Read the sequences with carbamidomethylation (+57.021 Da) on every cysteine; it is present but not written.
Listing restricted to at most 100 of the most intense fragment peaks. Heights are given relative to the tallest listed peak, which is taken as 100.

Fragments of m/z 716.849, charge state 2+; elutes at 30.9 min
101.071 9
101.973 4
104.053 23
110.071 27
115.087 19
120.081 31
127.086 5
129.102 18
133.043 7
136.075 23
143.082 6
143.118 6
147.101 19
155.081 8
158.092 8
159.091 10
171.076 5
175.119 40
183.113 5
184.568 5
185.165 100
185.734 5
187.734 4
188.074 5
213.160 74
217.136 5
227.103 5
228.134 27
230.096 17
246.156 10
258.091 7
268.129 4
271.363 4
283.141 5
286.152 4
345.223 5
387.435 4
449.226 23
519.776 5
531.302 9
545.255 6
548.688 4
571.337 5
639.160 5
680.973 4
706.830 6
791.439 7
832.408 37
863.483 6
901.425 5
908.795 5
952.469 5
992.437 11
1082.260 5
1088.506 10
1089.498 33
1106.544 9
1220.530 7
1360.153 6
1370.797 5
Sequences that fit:
- VIMPCN[+0.9840]WWVAR (strong, 95%)
PTMs: deamidation on N6; Elemental formula: C66H97N17O15S2; Intensity explained: 52%; Backbone bonds with an ion: 8 of 10; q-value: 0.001; Source protein: Tenomodulin (TNMD, Q9H2S6); Taxon: Homo sapiens; Stretches of unproven order: V1-I2, N6-W7
Identified fragments: 185.165 a2 | 213.160 b2 | 175.119 y1 | 832.408 y6 | 1089.498 y8 | 104.053 M immonium | 230.096 PC-CO internal | 992.437 y7 | 246.156 y2 | 159.091 W immonium | 531.302 y4 | 158.092 y1-NH3 | 258.091 PC internal | 133.043 C(cam) immonium | 1220.530 y9 | 545.255 y8^2 | 345.223 y3

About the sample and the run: Species: Homo sapiens. Sample conditions: material: normal palmar fascia explant tissue; clinical group: normal (carpal tunnel surgery control). Proteolysis: trypsin. Recorded on Q Exactive.